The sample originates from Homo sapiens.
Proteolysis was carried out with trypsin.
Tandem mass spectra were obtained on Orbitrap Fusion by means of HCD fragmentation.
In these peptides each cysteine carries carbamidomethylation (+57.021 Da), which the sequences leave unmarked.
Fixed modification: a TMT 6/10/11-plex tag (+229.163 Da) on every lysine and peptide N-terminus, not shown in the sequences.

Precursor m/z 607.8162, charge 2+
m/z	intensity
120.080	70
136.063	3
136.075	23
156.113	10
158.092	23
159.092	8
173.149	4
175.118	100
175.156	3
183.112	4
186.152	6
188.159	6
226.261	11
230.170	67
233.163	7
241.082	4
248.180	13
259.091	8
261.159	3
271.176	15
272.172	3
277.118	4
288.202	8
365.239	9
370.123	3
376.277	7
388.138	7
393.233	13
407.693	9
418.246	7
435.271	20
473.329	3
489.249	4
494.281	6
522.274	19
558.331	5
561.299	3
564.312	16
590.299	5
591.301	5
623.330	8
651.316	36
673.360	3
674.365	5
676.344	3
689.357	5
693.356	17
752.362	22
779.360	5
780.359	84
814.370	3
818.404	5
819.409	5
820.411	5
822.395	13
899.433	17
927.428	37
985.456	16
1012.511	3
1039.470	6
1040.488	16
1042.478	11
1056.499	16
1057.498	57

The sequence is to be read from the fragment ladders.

Neutral precursor mass: 1213.618 Da, from m/z 607.8162 at charge 2+.

y ions read from the C-terminal end; the starting point is water plus a proton (19.018):
y1 175.118: +156.100 = R
y2 288.202: +113.084 = L/I
y3 435.271: +147.069 = F
y4 564.312: +129.041 = E
y5 693.356: +129.044 = E
y6 822.395: +129.039 = E
Last y -> MH+ (whole peptide): 392.23 = Y with the terminal +229.16

Beginning at a proton (1.007), read the b ions from the N-terminus:
b1 393.233: +392.226 = Y with the terminal +229.16
b2 522.274: +129.041 = E
b3 651.316: +129.042 = E
b4 780.359: +129.043 = E
b5 927.428: +147.069 = F
From the final b ion to the whole peptide (MH+ minus water): 269.19 = possibly L/I + R (order not shown)

Spectrum assigned to YEEEFLR (calc. 1213.618 Da). Telling L from I takes more than these masses.

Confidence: 0.99
Fragment assignments:
175.12	y1
780.36	b4
120.08	F immonium
230.17	intact tag
927.43	b5
651.32	b3
136.08	Y immonium
158.09	y1-NH3
752.36	a4
435.27	y3
522.27	b2
693.36	y5
899.43	a5
564.31	y4
271.18	y2-NH3
822.40	y6
393.23	b1
365.24	a1
288.20	y2
259.09	int(EE)
418.25	y3-NH3
233.16	int(FL-CO)
494.28	a2
277.12	int(EF)
241.08	int(EE-H2O)
261.16	int(FL)